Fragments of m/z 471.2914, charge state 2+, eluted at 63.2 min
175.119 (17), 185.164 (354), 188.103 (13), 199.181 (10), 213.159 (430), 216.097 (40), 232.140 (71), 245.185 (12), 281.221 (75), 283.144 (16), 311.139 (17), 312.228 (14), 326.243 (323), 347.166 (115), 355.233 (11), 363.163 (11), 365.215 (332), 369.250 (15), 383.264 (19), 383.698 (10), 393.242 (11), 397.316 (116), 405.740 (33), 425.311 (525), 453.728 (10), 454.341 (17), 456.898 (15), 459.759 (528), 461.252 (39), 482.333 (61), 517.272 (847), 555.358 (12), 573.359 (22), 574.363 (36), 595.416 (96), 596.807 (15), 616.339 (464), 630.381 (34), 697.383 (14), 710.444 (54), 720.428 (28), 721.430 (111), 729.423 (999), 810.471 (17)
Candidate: LVIVGLDGR
Confidence: secure
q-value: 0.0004
Neutral mass: 940.568 Da
Fragment annotation: y_1 = 175.119, a_2 = 185.164, b_2 = 213.159, y_2 = 232.140, internal-VIV = 312.228, b_3 = 326.243, y_3 = 347.166, y_7(2+) = 365.215, internal-VIVG = 369.250, internal-IVGL = 383.264, a_4 = 397.316, y_8-H2O(2+) = 405.740, b_4 = 425.311, a_5 = 454.341, b_5 = 482.333, y_5 = 517.272, b_6 = 595.416, y_6 = 616.339, b_7 = 710.444, y_7 = 729.423

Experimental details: Enzymatic digestion was performed using trypsin. For these measurements the instrument was LTQ Orbitrap Velos and fragmentation was done by CID.